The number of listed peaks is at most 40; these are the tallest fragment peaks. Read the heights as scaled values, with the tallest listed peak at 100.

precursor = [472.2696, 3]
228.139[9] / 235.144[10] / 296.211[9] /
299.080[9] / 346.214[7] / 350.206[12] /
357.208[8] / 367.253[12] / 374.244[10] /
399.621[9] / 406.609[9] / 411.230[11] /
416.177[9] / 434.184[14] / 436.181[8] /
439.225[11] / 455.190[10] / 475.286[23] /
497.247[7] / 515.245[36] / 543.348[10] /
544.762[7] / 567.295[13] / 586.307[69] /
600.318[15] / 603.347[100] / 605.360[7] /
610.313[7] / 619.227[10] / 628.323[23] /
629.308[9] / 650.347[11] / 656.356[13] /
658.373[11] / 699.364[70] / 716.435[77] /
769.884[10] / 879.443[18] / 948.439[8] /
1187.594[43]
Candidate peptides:
  VKDGDLALQTNLK (very strong)
Formula: C61H107N17O21
Theoretical neutral mass: 1413.7827 Da
Precursor error: +3.0 ppm
Cleavages seen: 7 of 12
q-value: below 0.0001
Protein's organism: Flavobacterium johnsoniae
Neutral mass: 1413.787 Da
Residues the ladder does not order: K2-D5, N11-K13
Fragment annotation:
603.347,y5
716.435,y6
699.364,b7
515.245,b5
475.286,y4
628.323,b6
350.206,y6-NH3++
658.373,y12++
374.244,y3
416.177,int. KDGD
357.208,y3-NH3
610.313,b6-H2O

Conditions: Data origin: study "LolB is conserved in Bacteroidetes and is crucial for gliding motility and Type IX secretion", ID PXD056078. Taxonomy: Flavobacterium johnsoniae. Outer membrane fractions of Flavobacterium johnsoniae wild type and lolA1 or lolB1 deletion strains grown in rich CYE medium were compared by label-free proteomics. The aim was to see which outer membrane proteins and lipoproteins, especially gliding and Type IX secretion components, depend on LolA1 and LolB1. Protease used: trypsin. Instrument used: timsTOF Pro.